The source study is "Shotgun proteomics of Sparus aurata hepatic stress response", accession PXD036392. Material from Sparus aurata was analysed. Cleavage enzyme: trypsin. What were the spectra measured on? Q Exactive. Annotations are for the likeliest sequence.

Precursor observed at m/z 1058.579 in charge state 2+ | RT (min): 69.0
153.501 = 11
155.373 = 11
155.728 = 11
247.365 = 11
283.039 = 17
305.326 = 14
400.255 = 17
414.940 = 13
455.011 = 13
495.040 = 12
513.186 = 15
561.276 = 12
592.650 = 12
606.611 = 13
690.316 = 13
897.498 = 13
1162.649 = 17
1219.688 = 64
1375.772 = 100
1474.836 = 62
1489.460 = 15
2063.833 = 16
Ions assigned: 1375.77 (y13), 1219.69 (y11), 1474.84 (y14), 1162.65 (y10), 400.26 (y4)
Candidate: VNNNSLVGVGYTQTLRPGVK
Confidence: 0.90
Other possibilities: none in contention
Modifications: none
Calculated monoisotopic mass: 2115.1437 Da
Matched intensity: 54%
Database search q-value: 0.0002